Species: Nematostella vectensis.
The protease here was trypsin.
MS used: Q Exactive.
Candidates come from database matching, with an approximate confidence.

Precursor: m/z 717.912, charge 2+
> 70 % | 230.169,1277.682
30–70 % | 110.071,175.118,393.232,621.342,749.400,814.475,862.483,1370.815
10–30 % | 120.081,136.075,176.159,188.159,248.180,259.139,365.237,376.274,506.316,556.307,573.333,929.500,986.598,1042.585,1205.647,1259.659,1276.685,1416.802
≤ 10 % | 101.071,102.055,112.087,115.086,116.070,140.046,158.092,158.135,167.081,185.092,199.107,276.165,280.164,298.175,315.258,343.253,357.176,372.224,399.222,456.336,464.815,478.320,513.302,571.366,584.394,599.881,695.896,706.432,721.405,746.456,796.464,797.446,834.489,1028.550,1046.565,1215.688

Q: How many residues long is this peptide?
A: It contains 10 residues.

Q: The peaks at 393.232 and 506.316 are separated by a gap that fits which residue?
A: With a residue mass of 113.084, leucine or isoleucine (L/I) matches the gap of 113.084.

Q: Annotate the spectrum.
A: y1 175.12, y2 276.17, y5 573.33, y7 814.48, y8 929.50, y9 1042.59, b1 393.23, b2 506.32, b3 621.34, b4 749.40, b5 862.48, b7 1046.57, y1-NH3 158.09, y2-NH3 259.14, y3-NH3 372.22, y5-NH3 556.31, y7-H2O 796.46, y7-NH3 797.45, b7-H2O 1028.55, a1 365.24, a2 478.32, a4 721.41, a5 834.49, PS-H2O internal 167.08, PS internal 185.09, LPS-H2O internal 280.16, LPS internal 298.18, IDQ internal 357.18, PSLT internal 399.22, immonium Q 101.07, immonium R-NH3 112.09, immonium Y 136.08, tag ion 230.17

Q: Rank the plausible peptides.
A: (tmt)-YIDQLPSLTR, 99%